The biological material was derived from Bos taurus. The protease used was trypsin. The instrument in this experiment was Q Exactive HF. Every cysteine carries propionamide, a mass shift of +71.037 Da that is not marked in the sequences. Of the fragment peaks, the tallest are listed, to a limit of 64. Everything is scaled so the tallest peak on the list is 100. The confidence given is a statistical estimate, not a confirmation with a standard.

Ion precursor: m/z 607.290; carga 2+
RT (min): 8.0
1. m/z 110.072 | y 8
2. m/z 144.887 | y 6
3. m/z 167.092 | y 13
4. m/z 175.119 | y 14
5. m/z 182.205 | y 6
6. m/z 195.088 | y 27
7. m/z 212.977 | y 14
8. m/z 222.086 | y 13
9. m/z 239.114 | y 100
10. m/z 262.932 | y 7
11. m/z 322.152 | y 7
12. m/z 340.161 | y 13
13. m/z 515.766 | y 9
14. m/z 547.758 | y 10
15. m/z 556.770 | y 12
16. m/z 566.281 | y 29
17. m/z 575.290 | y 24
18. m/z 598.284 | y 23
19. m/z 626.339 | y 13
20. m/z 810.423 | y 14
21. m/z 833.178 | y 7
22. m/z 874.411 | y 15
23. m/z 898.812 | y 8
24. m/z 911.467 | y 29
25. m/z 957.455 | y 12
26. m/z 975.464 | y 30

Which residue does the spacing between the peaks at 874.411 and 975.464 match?
The gap is 101.053, which matches threonine (T), residue mass 101.048.

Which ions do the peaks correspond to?
y1 +R = 175.12, y6 = 626.34, y8 +TM(ox) = 874.41, y9 +T = 975.46, y10(2+) +H = 556.77, b2 +TH = 239.11, b3 +T = 340.16, y8-64 = 810.42, y9-64 = 911.47, y9-18 = 957.46, y10-18(2+) = 547.76, b3-18 = 322.15, precursor-64(2+) = 575.29, precursor-18(2+) = 598.28, imm. H = 110.07

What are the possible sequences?
THTTM(ox)SGVAHR (prob. 0.99)

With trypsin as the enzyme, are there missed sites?
Missed sites: 0.

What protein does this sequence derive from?
Propionyl-CoA carboxylase beta chain, mitochondrial (PCCB, Q2TBR0), residues 249 to 259.